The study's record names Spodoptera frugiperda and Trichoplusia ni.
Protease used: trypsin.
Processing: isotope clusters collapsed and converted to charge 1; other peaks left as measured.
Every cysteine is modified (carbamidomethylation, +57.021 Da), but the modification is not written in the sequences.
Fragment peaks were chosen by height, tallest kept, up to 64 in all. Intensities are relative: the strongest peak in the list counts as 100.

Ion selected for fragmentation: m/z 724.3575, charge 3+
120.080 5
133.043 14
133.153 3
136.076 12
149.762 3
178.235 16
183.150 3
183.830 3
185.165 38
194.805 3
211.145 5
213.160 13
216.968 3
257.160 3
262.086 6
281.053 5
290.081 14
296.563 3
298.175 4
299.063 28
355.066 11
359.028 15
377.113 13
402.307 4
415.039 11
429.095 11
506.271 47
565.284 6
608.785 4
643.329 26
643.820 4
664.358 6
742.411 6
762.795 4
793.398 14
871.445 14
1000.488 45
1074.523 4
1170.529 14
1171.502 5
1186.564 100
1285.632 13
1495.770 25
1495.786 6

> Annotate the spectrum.
y_4 506.271
y_5 +H 643.329
y_6 +V 742.411
y_7 +E 871.445
y_8 +E 1000.488
y_9 +W 1186.564
y_10 +V 1285.632
y_12 +PL 1495.770
b_2 +LV 213.160
a_2 185.165
int. PL-28 183.150
int. PL 211.145
int. CE-28 262.086
int. CE 290.081
int. SPL 298.175
int. CES 377.113
immonium F 120.080
immonium C(cam) 133.043

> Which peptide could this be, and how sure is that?
* LVCESSPLVWEEVHPFSR (near certain, 99%)

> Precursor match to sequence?
-0.5 ppm, based on a calculated m/z of 724.3579.

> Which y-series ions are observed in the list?
y4, y5, y6, y7, y8, y9, y10 and y12.

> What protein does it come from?
Uncharacterized protein LOC118280206 (LOC118280206, A0A9R0E4D1, Spodoptera frugiperda), residues 1617 to 1634; it is shared, with other genes numbering 2.

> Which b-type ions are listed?
b2.